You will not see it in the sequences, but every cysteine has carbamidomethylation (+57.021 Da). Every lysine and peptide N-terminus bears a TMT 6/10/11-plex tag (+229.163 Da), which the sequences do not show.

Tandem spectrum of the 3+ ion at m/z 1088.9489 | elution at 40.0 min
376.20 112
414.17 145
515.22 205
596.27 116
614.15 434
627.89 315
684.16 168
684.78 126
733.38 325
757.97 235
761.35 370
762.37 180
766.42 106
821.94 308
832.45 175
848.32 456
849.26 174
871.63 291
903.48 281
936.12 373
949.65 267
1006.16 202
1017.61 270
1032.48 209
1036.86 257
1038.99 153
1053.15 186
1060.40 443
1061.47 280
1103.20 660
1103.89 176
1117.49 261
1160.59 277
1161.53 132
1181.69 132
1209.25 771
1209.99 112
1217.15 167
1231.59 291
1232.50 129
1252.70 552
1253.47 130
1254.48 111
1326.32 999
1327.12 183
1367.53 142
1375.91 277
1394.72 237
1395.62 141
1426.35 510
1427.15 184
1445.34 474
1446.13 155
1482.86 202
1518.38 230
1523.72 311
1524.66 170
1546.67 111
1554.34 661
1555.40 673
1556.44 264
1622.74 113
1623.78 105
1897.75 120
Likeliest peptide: AITVFSPDGHLFQVEYAQEAVKK (secure, 99%)
Formula: C143[13C]12H241N32[15N]3O41
Calculated monoisotopic mass: 3263.8163 Da
Mass error: +2.6 ppm
Matched intensity: 78%
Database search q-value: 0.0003
Neutral mass: 3263.825 Da
Residues the ladder does not order: P7-D8, Q18-E19
Annotated peaks: y1 376.20, b2 414.17, b3 515.22, b4-H2O 596.27, b4 614.15, b10 2+ 627.89, b11 2+ 684.16, y2 733.38, b12 2+ 757.97, b5 761.35, b5 isotope 762.37, b13 2+ 821.94, y3 832.45, b6 848.32, b6 isotope 849.26, b14 2+ 871.63, y4 903.48, b15 2+ 936.12, y12 2+ 949.65, y13 2+ 1006.16, b16 2+ 1017.61, y5 or a8 1032.48, b17 2+ 1053.15, b8 1060.40, b8 isotope 1061.47, y15 2+ 1103.20, b9 1117.49, y6 1160.59, y6 isotope 1161.53, b19 2+ 1181.69, y17 2+ 1209.25, b20 2+ 1217.15, y7 1231.59, y7 isotope 1232.50, y18 2+ 1252.70, y19 2+ 1326.32, b11 1367.53, y20 2+ 1375.91, y8 1394.72, y8 isotope 1395.62, y21 2+ 1426.35, b22 2+ 1445.34, y22 2+ 1482.86, y9 1523.72, y9 isotope 1524.66, y10 1622.74, y10 isotope 1623.78

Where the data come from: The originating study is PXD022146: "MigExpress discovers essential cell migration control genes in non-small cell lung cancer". This one is from Homo sapiens. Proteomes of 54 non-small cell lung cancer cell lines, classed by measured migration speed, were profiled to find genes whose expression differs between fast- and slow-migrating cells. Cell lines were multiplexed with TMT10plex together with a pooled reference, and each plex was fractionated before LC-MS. Urea lysis, in-solution tryptic digestion, SepPAK cleanup, TMT10plex labelling, trimodal mixed-mode fractionation into 32 fractions; DDA multi-notch MS3 on Orbitrap Fusion Lumos, 1 h gradient per fraction. The sample: material: cultured cells (cell lysate); medium: RPMI with 10% FBS. Digestion enzyme: trypsin. Instrument and fragmentation method: Orbitrap Fusion Lumos, CID. Fragments were measured at unit resolution, so match them within 0.5 m/z.